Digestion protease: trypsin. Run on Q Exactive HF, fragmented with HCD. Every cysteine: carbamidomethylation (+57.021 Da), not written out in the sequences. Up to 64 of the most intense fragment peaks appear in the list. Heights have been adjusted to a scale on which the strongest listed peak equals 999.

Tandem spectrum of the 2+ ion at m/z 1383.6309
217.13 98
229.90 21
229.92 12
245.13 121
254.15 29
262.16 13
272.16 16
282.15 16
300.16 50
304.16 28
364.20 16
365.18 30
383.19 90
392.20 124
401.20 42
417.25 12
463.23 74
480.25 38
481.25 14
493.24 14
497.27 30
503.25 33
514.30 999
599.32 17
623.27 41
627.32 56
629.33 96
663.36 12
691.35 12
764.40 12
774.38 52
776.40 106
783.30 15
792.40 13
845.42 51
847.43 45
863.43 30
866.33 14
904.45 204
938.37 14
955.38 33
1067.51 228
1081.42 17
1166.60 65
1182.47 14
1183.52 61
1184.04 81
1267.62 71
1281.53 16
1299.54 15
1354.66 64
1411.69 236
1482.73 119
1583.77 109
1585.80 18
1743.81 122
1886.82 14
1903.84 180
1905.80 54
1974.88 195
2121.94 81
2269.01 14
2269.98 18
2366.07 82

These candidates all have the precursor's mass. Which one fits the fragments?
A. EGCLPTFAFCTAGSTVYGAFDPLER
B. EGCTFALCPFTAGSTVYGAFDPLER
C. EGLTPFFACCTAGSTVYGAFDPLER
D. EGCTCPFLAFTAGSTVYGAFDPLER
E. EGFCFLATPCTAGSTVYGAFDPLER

Candidate C. Compare the matched b and y ions: 16 for A, 15 for B, 25 for C, 15 for D and 16 for E.

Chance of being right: 0.99
Assigned peaks:
ion	m/z
int(PF-CO)	217.13
int(PF)	245.13
a3	272.16
b3-H2O	282.15
b3	300.16
y2	304.16
b4-H2O	383.19
int(PFF)	392.20
b4	401.20
y3	417.25
int(PFFA)	463.23
int(TPFF)	493.24
y4-NH3	497.27
y4	514.30
int(PFFAC)	623.27
b6-H2O	627.32
y5	629.33
a7	764.40
b7-H2O	774.38
y6	776.40
int(PFFACC)	783.30
b7	792.40
b8-H2O	845.42
y7	847.43
b8	863.43
y8	904.45
y9	1067.51
y10	1166.60
y21^2+	1183.52
y11	1267.62
y12	1354.66
y13	1411.69
y14	1482.73
y15	1583.77
y16	1743.81
y17-NH3	1886.82
y17	1903.84
y18	1974.88
y19	2121.94
y20	2269.01
y21	2366.07